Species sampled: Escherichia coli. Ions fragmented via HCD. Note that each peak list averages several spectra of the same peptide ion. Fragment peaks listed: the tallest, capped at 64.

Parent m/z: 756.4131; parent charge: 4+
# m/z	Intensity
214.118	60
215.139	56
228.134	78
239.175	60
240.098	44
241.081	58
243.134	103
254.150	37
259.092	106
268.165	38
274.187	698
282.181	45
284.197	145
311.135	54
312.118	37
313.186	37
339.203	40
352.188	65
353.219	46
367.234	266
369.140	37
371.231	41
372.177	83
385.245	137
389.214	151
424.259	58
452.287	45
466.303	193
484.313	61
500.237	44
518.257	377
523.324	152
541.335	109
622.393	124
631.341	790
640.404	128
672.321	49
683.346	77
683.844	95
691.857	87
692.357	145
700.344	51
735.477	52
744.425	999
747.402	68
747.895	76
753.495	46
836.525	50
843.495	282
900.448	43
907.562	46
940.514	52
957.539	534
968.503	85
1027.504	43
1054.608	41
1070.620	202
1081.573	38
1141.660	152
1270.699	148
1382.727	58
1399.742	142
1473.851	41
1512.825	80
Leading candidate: ALVTVGVLTAEEQAQLEEALNVLLEDVR
How sure: 99%
Theoretical neutral mass: 3021.6234 Da
Cleavages seen: 18 of 27
Species: Escherichia coli
Stretches of unproven order: A1-V3, L8-E11, E12-Q15, V27-R28
Peak annotations: 214.12: internal NV, 215.14: internal LT, 228.13: internal LN, 241.08: internal EE-H2O, 243.13: internal LE, 259.09: internal EE, 274.19: y2, 284.20: b3, 313.19: internal AQL, 367.23: b4-H2O, 371.23: internal GVLT, 372.18: internal LEE, 385.25: b4, 389.21: y3, 466.30: b5-H2O, 484.31: b5, 500.24: internal QLEE, 518.26: y4, 523.32: b6-H2O, 541.34: b6, 622.39: b7-H2O, 631.34: y5, 640.40: b7, 691.86: y12-NH3++, 692.36: y12-NH3++ isotope, 735.48: b8-H2O, 744.43: y6, 836.53: b9-H2O, 843.50: y7, 907.56: b10-H2O, 940.51: y8-NH3, 957.54: y8, 1054.61: b11, 1070.62: y9, 1141.66: y10, 1270.70: y11, 1399.74: y12, 1512.83: y13